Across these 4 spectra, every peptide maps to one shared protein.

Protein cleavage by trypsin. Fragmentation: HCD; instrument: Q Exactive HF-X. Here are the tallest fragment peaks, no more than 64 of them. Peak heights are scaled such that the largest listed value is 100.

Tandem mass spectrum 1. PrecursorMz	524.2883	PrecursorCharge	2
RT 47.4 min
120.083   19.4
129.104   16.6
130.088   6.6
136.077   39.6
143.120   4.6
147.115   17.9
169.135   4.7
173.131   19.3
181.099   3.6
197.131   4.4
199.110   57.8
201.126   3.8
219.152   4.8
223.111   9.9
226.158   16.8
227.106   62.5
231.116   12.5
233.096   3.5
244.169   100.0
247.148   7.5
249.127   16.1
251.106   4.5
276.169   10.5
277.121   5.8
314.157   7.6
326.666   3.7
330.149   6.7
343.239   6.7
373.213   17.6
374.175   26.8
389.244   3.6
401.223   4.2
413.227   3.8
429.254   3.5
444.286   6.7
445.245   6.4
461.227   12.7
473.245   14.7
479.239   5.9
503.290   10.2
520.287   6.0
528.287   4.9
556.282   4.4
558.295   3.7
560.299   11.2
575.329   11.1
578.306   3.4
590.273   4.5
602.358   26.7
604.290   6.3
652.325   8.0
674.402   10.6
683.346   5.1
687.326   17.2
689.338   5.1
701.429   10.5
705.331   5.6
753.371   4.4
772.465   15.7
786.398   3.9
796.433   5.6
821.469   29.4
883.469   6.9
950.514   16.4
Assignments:
* 147.115 = y1
* 244.169 = y2
* 343.239 = y3
* 444.286 = y4
* 575.329 = y5
* 674.402 = y6
* 821.469 = y7
* 950.514 = y8
* 227.106 = b2
* 374.175 = b3
* 473.245 = b4
* 604.290 = b5
* 705.331 = b6
* 129.104 = y1-H2O
* 130.088 = y1-NH3
* 226.158 = y2-H2O
* 687.326 = b6-H2O
* 786.398 = b7-H2O
* 199.110 = a2
* 169.135 = int. VP-CO
* 173.131 = int. TV-CO
* 197.131 = int. VP
* 201.126 = int. TV
* 219.152 = int. FV-CO
* 247.148 = int. FV
* 249.127 = int. EF-CO
* 277.121 = int. EF
* 479.239 = int. FVMT
* 120.083 = Imm-F
Hits:
* PEFVMTVPK 99%

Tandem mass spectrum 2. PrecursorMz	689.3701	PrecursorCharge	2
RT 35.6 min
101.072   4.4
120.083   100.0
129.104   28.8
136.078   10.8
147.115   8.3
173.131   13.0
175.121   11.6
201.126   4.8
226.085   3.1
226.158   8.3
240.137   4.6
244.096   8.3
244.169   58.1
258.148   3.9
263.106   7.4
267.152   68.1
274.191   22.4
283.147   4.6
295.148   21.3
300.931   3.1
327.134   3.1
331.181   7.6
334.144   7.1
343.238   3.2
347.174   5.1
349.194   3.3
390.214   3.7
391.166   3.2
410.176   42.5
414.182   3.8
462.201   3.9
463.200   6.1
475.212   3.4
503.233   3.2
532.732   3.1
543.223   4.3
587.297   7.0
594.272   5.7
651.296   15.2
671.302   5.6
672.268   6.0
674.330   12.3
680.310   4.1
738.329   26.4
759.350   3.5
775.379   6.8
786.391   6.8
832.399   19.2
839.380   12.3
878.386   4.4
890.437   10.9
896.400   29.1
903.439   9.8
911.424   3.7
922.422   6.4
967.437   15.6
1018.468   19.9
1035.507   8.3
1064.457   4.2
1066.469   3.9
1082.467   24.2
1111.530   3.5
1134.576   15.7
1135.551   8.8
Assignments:
* 147.115 = y1
* 244.169 = y2
* 343.238 = y3
* 503.233 = b4
* 759.350 = b7
* 922.422 = b8
* 1035.507 = b9
* 1134.576 = b10
* 129.104 = y1-H2O
* 226.158 = y2-H2O
* 101.072 = Imm-Q
* 136.078 = Imm-Y
Hits:
* KMQDQGAYLVPK 99%

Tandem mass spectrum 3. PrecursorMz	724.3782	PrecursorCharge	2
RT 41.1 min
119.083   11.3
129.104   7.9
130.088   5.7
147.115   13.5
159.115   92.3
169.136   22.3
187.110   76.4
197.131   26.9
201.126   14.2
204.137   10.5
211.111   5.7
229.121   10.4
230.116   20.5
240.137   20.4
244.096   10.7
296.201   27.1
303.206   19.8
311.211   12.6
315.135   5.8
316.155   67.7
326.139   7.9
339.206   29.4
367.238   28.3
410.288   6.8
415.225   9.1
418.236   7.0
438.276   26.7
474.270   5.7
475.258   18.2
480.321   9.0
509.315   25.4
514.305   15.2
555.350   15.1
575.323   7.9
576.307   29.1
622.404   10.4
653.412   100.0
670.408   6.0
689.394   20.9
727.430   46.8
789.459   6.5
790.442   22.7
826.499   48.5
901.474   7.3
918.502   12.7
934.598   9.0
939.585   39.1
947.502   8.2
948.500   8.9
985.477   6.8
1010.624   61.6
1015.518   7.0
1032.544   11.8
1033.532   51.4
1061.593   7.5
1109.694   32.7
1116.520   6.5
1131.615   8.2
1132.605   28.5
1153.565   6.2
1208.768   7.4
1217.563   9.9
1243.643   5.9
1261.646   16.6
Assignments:
* 147.115 = y1
* 303.206 = y3
* 418.236 = y4
* 475.258 = y5
* 576.307 = y6
* 689.394 = y7
* 790.442 = y8
* 918.502 = y9
* 1033.532 = y10
* 1132.605 = y11
* 1261.646 = y12
* 187.110 = b2
* 316.155 = b3
* 415.225 = b4
* 129.104 = y1-H2O
* 130.088 = y1-NH3
* 901.474 = y9-NH3
* 1015.518 = y10-H2O
* 1243.643 = y12-H2O
* 159.115 = a2
Hits:
* SVEVDQTLTGN(deam)GVK 99%

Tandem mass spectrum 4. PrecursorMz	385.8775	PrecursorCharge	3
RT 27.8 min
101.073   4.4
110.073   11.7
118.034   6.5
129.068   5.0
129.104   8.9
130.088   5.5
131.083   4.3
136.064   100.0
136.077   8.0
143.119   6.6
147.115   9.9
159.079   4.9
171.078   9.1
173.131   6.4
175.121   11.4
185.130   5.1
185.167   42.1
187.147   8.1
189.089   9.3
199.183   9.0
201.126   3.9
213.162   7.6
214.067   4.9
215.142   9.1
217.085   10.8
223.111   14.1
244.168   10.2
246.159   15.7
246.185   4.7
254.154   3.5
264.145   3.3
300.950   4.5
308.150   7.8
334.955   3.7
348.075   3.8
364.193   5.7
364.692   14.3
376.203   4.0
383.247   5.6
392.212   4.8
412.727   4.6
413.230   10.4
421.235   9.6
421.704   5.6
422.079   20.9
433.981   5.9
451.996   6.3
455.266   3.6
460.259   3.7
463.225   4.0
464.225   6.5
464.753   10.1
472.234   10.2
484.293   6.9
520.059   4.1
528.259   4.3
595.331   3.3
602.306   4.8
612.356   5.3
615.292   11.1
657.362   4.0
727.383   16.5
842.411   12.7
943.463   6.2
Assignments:
* 147.115 = y1
* 246.185 = y2
* 383.247 = y3
* 484.293 = y4
* 612.356 = y5
* 727.383 = y6
* 364.193 = y6++
* 842.411 = y7
* 943.463 = y8
* 472.234 = y8++
* 213.162 = b2
* 129.104 = y1-H2O
* 130.088 = y1-NH3
* 595.331 = y5-NH3
* 463.225 = y8-H2O++
* 185.167 = a2
* 101.073 = Imm-Q
* 110.073 = Imm-H
Hits:
* VITDDQTHVK 99%

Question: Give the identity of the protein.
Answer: Aldehyde-alcohol dehydrogenase (adhE, A0AB35G039, Leuconostoc gelidum).

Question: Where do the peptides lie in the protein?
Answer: KMQDQGAYLVPK (286-297), VITDDQTHVK (645-654), PEFVMTVPK (671-679), SVEVDQTLTGNGVK (846-859).

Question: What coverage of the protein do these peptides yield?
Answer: They cover 45 of 900 residues (5%).